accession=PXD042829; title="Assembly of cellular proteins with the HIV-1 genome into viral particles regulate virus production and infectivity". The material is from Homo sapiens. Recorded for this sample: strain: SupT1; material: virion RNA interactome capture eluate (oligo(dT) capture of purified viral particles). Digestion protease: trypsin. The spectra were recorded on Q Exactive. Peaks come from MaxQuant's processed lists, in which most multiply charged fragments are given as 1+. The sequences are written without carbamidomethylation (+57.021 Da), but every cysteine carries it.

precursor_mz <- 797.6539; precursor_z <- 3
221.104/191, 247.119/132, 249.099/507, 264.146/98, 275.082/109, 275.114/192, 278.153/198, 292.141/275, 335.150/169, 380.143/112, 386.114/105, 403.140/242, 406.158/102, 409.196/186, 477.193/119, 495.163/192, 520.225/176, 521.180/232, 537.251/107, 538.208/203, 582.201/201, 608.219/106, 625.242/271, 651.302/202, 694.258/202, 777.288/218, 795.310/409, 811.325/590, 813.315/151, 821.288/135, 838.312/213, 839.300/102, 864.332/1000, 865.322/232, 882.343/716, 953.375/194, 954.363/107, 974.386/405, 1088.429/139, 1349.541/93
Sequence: (+26.02)-QHMDSSTSAASSSNYCNQMMK [strong, 90%]
Modifications: an acetaldehyde adduct on the N-terminus | Source protein: Ribonuclease pancreatic (RNASE1, P61823) | Protein positions: 37-57 | Precursor neutral mass: 2389.940 Da | Order not shown by the fragments: Q1-H2, M3-D4, S6-T7, S8-A10, M20-K21
What each peak is:
| m/z | ion |
|---|---|
| 278.153 | y2 |
| 409.196 | y3 |
| 537.251 | y4 |
| 651.302 | y5 |
| 811.325 | y6 |
| 974.386 | y7 |
| 1088.429 | y8 |
| 1349.541 | y11 |
| 292.141 | b2 |
| 538.208 | b4 |
| 625.242 | b5 |
| 813.315 | b7 |
| 520.225 | y4-NH3 |
| 275.114 | b2-NH3 |
| 406.158 | b3-NH3 |
| 521.180 | b4-NH3 |
| 608.219 | b5-NH3 |
| 694.258 | b6-H2O |
| 795.310 | b7-H2O |
| 882.343 | b8-H2O |
| 953.375 | b9-H2O |
| 954.363 | b9-NH3 |
| 477.193 | b9-H2O^2 |
| 264.146 | a2 |
| 275.082 | int. CN |
| 403.140 | int. CNQ |